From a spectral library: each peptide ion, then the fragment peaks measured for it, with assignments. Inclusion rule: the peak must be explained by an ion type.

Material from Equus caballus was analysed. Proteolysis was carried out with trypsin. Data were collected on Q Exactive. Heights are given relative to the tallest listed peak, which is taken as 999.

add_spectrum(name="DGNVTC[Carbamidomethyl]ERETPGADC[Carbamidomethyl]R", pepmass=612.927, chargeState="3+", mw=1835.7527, mz_array=[112.087, 145.061, 172.072, 173.056, 175.119, 226.118, 269.088, 287.099, 335.150, 338.148, 341.146, 531.242, 578.235, 675.289, 675.781, 726.304, 775.838, 776.336], intensity_array=[58, 105, 104, 225, 141, 83, 131, 383, 999, 118, 151, 41, 128, 284, 198, 444, 99, 135], ion=["imm. R-NH3", "a2", "int GN", "b2", "y1", "int PGA", "b3-H2O", "b3", "y2", "y6++", "int PGAD", "y9++", "y5", "y6", "y11++", "y12++", "y13++", "y7"])
Confidence: almost certain, 99%

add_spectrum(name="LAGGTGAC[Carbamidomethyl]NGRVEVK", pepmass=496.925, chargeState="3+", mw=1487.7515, mz_array=[101.071, 102.055, 129.066, 129.102, 130.086, 131.081, 133.043, 141.066, 147.113, 157.133, 159.076, 185.128, 186.088, 198.087, 216.098, 228.171, 229.118, 246.181, 287.135, 357.213, 481.247, 516.766, 545.277, 595.802, 624.312, 652.822, 687.415, 688.342, 688.843, 801.457, 944.461, 961.488, 1032.533, 1089.546], intensity_array=[77, 67, 153, 518, 431, 66, 112, 115, 627, 999, 133, 390, 56, 166, 105, 57, 44, 423, 40, 50, 66, 40, 166, 85, 81, 139, 115, 97, 98, 174, 76, 292, 94, 210], ion=["int AG-CO", "imm. E", "int AG", "y1-H2O", "y1-NH3", "int GT-CO", "imm. C(cam)", "int GT-H2O", "y1", "a2", "int GT", "b2", "int AGG", "int GGT-H2O", "int GGT", "y2-H2O", "int VE", "y2", "int AGGT", "y3-H2O", "y8++", "y9++", "y10++", "y11++", "y12++", "y13++", "y6", "y14++", "y14++ iso1", "y7", "y8-NH3", "y8", "y9", "y10"])
Confidence: almost certain, 99%